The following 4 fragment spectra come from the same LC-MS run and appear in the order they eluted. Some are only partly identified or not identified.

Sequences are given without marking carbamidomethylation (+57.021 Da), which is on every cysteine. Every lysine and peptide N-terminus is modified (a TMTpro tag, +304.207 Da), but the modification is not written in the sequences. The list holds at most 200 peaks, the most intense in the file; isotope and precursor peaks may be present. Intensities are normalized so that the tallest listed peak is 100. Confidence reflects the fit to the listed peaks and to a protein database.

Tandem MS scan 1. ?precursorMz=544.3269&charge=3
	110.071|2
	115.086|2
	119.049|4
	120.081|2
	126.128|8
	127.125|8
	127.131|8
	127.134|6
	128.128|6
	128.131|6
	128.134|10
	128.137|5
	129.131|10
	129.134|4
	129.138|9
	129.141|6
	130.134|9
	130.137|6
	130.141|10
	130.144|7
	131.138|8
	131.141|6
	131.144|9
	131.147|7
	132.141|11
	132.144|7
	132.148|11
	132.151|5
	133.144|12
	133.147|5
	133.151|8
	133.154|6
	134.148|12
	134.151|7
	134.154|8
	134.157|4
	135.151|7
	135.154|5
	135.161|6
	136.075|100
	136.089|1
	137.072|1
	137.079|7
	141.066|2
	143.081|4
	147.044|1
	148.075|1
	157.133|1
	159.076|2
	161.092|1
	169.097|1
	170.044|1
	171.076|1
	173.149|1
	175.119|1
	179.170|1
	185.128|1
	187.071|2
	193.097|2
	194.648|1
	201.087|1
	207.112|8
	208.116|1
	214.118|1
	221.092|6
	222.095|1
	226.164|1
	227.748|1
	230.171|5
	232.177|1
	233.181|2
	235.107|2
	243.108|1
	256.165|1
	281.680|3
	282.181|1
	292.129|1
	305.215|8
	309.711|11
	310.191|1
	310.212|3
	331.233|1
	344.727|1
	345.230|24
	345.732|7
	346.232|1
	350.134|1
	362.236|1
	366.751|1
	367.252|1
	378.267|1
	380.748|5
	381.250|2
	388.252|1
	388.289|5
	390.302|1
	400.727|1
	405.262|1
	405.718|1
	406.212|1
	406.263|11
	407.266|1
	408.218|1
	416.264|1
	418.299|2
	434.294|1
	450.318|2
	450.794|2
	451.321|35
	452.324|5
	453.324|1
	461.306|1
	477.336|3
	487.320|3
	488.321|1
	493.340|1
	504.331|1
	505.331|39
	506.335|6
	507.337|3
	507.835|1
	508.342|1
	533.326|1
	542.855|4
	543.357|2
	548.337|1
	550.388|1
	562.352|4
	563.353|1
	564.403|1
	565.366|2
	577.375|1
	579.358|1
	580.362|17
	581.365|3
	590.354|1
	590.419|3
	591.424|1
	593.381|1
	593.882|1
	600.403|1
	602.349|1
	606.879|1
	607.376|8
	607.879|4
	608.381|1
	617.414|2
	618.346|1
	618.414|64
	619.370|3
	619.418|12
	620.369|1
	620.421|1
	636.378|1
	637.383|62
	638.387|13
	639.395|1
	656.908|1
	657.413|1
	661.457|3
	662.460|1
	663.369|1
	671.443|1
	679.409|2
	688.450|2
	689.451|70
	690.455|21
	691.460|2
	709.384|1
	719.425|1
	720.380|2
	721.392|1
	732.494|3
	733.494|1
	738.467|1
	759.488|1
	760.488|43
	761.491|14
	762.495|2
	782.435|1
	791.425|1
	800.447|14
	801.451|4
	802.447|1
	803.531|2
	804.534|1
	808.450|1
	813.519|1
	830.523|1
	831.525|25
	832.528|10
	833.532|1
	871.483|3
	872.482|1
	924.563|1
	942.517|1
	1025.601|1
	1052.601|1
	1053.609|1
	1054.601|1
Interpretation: TVLAAAYGEK (confidence 99%)
Mods: only the fixed ones
Precursor error: +0.1 ppm
Intensity explained: 86%
Peaks accounted for: {"451.321": "y1", "226.164": "y1++", "580.362": "y2", "637.383": "y3", "800.447": "y4", "400.727": "y4++", "871.483": "y5", "942.517": "y6", "406.263": "b1", "505.331": "b2", "618.414": "b3", "689.451": "b4", "760.488": "b5", "831.525": "b6", "434.294": "y1-NH3", "562.352": "y2-H2O", "281.680": "y2-H2O++", "619.370": "y3-H2O", "310.191": "y3-H2O++", "782.435": "y4-H2O", "487.320": "b2-H2O", "600.403": "b3-H2O", "671.443": "b4-H2O", "813.519": "b6-H2O", "378.267": "a1", "477.336": "a2", "590.419": "a3", "661.457": "a4", "732.494": "a5", "803.531": "a6", "115.086": "int. AA-CO", "143.081": "int. AA", "157.133": "int. LA-CO", "159.076": "int. GE-CO", "185.128": "int. LA", "187.071": "int. GE", "193.097": "int. YG-CO", "207.112": "int. AY-CO", "214.118": "int. AAA", "221.092": "int. YG", "235.107": "int. AY", "256.165": "int. LAA", "292.129": "int. AYG", "350.134": "int. YGE", "136.075": "imm. Y", "305.215": "tag ion", "126.128": "reporter ion", "127.125": "reporter ion", "127.131": "reporter ion", "127.134": "reporter ion", "128.128": "reporter ion", "128.131": "reporter ion", "128.134": "reporter ion", "128.137": "reporter ion", "129.131": "reporter ion", "129.134": "reporter ion", "129.138": "reporter ion", "129.141": "reporter ion", "130.134": "reporter ion", "130.137": "reporter ion", "130.141": "reporter ion", "130.144": "reporter ion", "131.138": "reporter ion", "131.141": "reporter ion", "131.144": "reporter ion", "131.147": "reporter ion", "132.141": "reporter ion", "132.144": "reporter ion", "132.148": "reporter ion", "132.151": "reporter ion", "133.144": "reporter ion", "133.147": "reporter ion", "133.151": "reporter ion", "133.154": "reporter ion", "134.148": "reporter ion", "134.151": "reporter ion", "134.154": "reporter ion", "134.157": "reporter ion", "135.151": "reporter ion", "135.154": "reporter ion", "135.161": "reporter ion", "137.079": "imm. Y M+1", "208.116": "int. AY-CO M+1", "222.095": "int. YG M+1", "282.181": "y2-H2O++ M+1", "407.266": "b1 M+1", "452.324": "y1 M+1", "453.324": "y1 M+2", "488.321": "b2-H2O M+1", "506.335": "b2 M+1", "507.337": "b2 M+2", "508.342": "b2 M+3", "563.353": "y2-H2O M+1", "581.365": "y2 M+1", "591.424": "a3 M+1", "619.418": "b3 M+1", "620.369": "y3-H2O M+1", "620.421": "b3 M+2", "638.387": "y3 M+1", "639.395": "y3 M+2", "662.460": "a4 M+1", "690.455": "b4 M+1", "691.460": "b4 M+2", "733.494": "a5 M+1", "761.491": "b5 M+1", "762.495": "b5 M+2", "801.451": "y4 M+1", "802.447": "y4 M+2", "804.534": "a6 M+1", "832.528": "b6 M+1", "833.532": "b6 M+2", "872.482": "y5 M+1"}

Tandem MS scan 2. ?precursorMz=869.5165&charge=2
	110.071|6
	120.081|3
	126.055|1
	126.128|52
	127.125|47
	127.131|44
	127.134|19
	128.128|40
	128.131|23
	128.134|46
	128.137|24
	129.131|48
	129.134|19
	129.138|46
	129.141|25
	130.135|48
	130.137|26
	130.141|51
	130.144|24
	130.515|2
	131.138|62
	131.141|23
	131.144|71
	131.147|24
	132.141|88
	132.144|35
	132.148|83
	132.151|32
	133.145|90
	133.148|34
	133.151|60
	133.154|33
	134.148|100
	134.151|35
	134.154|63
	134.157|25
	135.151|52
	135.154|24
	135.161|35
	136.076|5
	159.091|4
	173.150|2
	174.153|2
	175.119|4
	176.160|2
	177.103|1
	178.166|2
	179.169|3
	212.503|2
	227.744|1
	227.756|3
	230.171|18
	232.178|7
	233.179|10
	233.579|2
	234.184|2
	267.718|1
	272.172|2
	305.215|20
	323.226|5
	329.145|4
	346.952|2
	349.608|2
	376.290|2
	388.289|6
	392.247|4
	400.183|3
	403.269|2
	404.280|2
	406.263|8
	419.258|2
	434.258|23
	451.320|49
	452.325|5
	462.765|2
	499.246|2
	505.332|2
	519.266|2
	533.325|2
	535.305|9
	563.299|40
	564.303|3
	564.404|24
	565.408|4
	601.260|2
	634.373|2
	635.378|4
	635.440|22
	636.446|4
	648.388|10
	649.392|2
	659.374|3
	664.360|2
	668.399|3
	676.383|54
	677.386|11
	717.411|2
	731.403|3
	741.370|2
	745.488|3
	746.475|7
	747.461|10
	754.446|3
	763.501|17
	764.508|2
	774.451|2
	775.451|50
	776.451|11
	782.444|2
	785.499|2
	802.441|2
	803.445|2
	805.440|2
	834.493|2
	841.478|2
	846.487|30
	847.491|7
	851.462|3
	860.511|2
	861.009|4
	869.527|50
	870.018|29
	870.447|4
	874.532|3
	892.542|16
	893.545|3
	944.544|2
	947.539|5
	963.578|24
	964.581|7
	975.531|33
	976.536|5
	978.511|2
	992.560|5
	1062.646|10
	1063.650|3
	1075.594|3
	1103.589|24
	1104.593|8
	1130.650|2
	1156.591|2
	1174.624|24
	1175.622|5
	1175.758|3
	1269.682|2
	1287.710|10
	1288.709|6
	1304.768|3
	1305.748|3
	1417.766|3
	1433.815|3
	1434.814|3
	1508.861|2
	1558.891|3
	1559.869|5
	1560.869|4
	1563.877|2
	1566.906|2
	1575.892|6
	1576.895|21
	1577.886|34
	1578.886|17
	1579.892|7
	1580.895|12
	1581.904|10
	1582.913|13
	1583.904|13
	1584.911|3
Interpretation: EELVAEQALK (confidence 50%) or EELVAEQAIK (confidence 50%)
I/L variants: identical fragment masses.
Peaks accounted for (top candidate): {"451.320": "y1", "564.404": "y2", "635.440": "y3", "763.501": "y4", "892.542": "y5", "963.578": "y6", "1062.646": "y7", "1304.768": "y9", "434.258": "b1", "563.299": "b2", "676.383": "b3", "775.451": "b4", "846.487": "b5", "975.531": "b6", "1103.589": "b7", "1174.624": "b8", "1287.710": "b9", "745.488": "y4-H2O", "746.475": "y4-NH3", "874.532": "y5-H2O", "406.263": "a1", "535.305": "a2", "648.388": "a3", "747.461": "a4", "947.539": "a6", "1075.594": "a7", "860.511": "parent-H2O++", "861.009": "parent-NH3++", "329.145": "int. AEQ", "400.183": "int. AEQA", "305.215": "tag ion", "126.128": "reporter ion", "127.125": "reporter ion", "127.131": "reporter ion", "127.134": "reporter ion", "128.128": "reporter ion", "128.131": "reporter ion", "128.134": "reporter ion", "128.137": "reporter ion", "129.131": "reporter ion", "129.134": "reporter ion", "129.138": "reporter ion", "129.141": "reporter ion", "130.135": "reporter ion", "130.137": "reporter ion", "130.141": "reporter ion", "130.144": "reporter ion", "131.138": "reporter ion", "131.141": "reporter ion", "131.144": "reporter ion", "131.147": "reporter ion", "132.141": "reporter ion", "132.144": "reporter ion", "132.148": "reporter ion", "132.151": "reporter ion", "133.145": "reporter ion", "133.148": "reporter ion", "133.151": "reporter ion", "133.154": "reporter ion", "134.148": "reporter ion", "134.151": "reporter ion", "134.154": "reporter ion", "134.157": "reporter ion", "135.151": "reporter ion", "135.154": "reporter ion", "135.161": "reporter ion", "452.325": "y1 M+1", "564.303": "b2 M+1", "565.408": "y2 M+1", "636.446": "y3 M+1", "649.392": "a3 M+1", "677.386": "b3 M+1", "764.508": "y4 M+1", "776.451": "b4 M+1", "847.491": "b5 M+1", "893.545": "y5 M+1", "964.581": "y6 M+1", "976.536": "b6 M+1", "1063.650": "y7 M+1", "1104.593": "b7 M+1", "1175.622": "b8 M+1", "1288.709": "b9 M+1"}

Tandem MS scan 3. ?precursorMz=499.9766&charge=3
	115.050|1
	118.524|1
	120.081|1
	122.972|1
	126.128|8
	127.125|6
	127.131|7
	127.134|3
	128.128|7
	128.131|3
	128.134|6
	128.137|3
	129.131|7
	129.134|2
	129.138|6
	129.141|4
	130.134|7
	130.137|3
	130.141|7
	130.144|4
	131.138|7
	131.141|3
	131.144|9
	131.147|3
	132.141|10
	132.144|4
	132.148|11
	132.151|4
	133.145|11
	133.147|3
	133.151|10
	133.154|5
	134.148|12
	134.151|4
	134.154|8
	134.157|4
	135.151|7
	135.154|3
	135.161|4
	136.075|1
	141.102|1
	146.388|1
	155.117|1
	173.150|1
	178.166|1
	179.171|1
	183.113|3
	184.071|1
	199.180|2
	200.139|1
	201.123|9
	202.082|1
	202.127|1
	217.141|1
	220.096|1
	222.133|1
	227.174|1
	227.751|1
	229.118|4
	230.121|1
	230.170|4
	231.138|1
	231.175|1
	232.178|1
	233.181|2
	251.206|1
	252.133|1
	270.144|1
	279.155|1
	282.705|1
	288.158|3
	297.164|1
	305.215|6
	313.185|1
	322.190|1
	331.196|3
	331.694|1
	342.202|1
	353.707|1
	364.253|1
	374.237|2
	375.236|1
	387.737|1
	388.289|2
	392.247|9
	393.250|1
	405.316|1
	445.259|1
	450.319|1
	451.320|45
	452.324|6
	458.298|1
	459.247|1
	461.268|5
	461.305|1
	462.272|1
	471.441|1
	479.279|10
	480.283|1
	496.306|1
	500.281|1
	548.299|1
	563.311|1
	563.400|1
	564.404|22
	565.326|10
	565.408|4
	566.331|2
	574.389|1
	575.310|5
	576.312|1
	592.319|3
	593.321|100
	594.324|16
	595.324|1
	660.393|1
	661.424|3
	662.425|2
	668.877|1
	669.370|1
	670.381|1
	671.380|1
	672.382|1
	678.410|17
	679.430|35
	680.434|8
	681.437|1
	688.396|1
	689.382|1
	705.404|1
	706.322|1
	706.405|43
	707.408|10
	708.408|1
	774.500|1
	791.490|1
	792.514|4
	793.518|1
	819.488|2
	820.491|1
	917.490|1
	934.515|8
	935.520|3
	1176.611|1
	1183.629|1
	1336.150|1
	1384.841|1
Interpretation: SSNLLDLK (confidence 99%)
Mods: only the fixed ones
Precursor error: +1.4 ppm
Intensity explained: 92%
Peaks accounted for: {"451.320": "y1", "564.404": "y2", "282.705": "y2++", "679.430": "y3", "792.514": "y4", "392.247": "b1", "479.279": "b2", "593.321": "b3", "706.405": "b4", "819.488": "b5", "934.515": "b6", "661.424": "y3-H2O", "774.500": "y4-H2O", "461.268": "b2-H2O", "575.310": "b3-H2O", "688.396": "b4-H2O", "689.382": "b4-NH3", "917.490": "b6-NH3", "364.253": "a1", "565.326": "a3", "678.410": "a4", "791.490": "a5", "184.071": "int. SN-H2O", "199.180": "int. LL-CO", "201.123": "int. LD-CO", "202.082": "int. SN", "227.174": "int. LL", "229.118": "int. LD", "342.202": "int. LLD", "305.215": "tag ion", "126.128": "reporter ion", "127.125": "reporter ion", "127.131": "reporter ion", "127.134": "reporter ion", "128.128": "reporter ion", "128.131": "reporter ion", "128.134": "reporter ion", "128.137": "reporter ion", "129.131": "reporter ion", "129.134": "reporter ion", "129.138": "reporter ion", "129.141": "reporter ion", "130.134": "reporter ion", "130.137": "reporter ion", "130.141": "reporter ion", "130.144": "reporter ion", "131.138": "reporter ion", "131.141": "reporter ion", "131.144": "reporter ion", "131.147": "reporter ion", "132.141": "reporter ion", "132.144": "reporter ion", "132.148": "reporter ion", "132.151": "reporter ion", "133.145": "reporter ion", "133.147": "reporter ion", "133.151": "reporter ion", "133.154": "reporter ion", "134.148": "reporter ion", "134.151": "reporter ion", "134.154": "reporter ion", "134.157": "reporter ion", "135.151": "reporter ion", "135.154": "reporter ion", "135.161": "reporter ion", "202.127": "int. LD-CO M+1", "230.121": "int. LD M+1", "393.250": "b1 M+1", "452.324": "y1 M+1", "462.272": "b2-H2O M+1", "480.283": "b2 M+1", "565.408": "y2 M+1", "566.331": "a3 M+1", "576.312": "b3-H2O M+1", "594.324": "b3 M+1", "595.324": "b3 M+2", "662.425": "y3-H2O M+1", "680.434": "y3 M+1", "681.437": "y3 M+2", "707.408": "b4 M+1", "708.408": "b4 M+2", "793.518": "y4 M+1", "820.491": "b5 M+1", "935.520": "b6 M+1"}

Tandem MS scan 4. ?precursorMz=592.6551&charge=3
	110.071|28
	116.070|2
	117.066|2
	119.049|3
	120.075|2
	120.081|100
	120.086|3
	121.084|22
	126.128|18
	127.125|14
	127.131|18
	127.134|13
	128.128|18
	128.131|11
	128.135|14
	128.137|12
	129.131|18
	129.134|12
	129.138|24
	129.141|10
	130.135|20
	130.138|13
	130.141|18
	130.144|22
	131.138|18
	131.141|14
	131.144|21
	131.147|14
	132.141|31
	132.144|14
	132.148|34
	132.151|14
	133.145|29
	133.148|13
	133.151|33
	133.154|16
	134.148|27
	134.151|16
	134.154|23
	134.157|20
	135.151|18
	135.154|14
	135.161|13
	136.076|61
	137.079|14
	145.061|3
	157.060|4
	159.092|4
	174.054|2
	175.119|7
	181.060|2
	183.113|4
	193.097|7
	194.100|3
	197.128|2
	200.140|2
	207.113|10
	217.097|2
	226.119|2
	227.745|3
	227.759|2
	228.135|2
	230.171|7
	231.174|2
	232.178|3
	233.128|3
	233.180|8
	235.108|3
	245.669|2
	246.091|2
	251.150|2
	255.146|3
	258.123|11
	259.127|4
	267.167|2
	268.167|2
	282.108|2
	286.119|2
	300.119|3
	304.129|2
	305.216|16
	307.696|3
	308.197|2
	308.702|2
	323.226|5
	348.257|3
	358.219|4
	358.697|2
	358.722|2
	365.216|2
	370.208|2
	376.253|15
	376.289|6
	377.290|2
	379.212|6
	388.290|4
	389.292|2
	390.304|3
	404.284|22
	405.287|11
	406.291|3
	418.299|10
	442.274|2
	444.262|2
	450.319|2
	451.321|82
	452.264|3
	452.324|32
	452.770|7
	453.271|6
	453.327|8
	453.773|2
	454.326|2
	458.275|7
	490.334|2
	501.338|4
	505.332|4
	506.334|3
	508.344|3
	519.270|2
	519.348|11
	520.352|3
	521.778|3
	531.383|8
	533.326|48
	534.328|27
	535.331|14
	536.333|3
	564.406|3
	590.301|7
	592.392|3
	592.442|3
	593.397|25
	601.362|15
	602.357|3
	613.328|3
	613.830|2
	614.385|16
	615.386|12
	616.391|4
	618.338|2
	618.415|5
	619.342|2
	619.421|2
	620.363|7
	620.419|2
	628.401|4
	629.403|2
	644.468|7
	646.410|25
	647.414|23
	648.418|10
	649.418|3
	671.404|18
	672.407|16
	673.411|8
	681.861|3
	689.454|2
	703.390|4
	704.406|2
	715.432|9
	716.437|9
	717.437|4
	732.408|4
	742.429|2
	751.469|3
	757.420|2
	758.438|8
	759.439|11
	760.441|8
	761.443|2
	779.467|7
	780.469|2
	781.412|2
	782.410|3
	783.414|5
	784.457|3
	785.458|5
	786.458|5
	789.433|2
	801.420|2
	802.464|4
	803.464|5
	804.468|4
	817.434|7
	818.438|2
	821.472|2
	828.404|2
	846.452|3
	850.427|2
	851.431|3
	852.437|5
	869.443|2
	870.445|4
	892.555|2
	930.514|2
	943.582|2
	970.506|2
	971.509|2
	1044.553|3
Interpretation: APQMNINIATWGR (confidence 90%)
Mods: only the fixed ones
Precursor error: -2.2 ppm
Intensity explained: 40%
Peaks accounted for: {"175.119": "y1", "519.270": "y4", "590.301": "y5", "703.390": "y6", "817.434": "y7", "930.514": "y8", "1044.553": "y9", "376.253": "b1", "601.362": "b3", "732.408": "b4", "846.452": "b5", "348.257": "a1", "704.406": "a4", "159.092": "imm. W", "305.216": "tag ion", "126.128": "reporter ion", "127.125": "reporter ion", "127.131": "reporter ion", "127.134": "reporter ion", "128.128": "reporter ion", "128.131": "reporter ion", "128.135": "reporter ion", "128.137": "reporter ion", "129.131": "reporter ion", "129.134": "reporter ion", "129.138": "reporter ion", "129.141": "reporter ion", "130.135": "reporter ion", "130.138": "reporter ion", "130.141": "reporter ion", "130.144": "reporter ion", "131.138": "reporter ion", "131.141": "reporter ion", "131.144": "reporter ion", "131.147": "reporter ion", "132.141": "reporter ion", "132.144": "reporter ion", "132.148": "reporter ion", "132.151": "reporter ion", "133.145": "reporter ion", "133.148": "reporter ion", "133.151": "reporter ion", "133.154": "reporter ion", "134.148": "reporter ion", "134.151": "reporter ion", "134.154": "reporter ion", "134.157": "reporter ion", "135.151": "reporter ion", "135.154": "reporter ion", "135.161": "reporter ion", "818.438": "y7 M+1"}

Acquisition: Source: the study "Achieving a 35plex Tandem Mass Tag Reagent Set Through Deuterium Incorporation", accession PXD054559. The sample material stems from Homo sapiens. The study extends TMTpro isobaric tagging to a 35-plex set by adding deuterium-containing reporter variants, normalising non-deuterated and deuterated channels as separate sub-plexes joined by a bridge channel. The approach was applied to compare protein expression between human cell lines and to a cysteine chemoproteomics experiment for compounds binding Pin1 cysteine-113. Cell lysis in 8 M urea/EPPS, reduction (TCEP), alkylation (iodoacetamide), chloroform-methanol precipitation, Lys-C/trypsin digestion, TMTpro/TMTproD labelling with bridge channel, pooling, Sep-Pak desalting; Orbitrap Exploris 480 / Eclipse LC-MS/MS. Conditions of this sample: material: cells. Protease: trypsin. The experiment used HCD for fragmentation.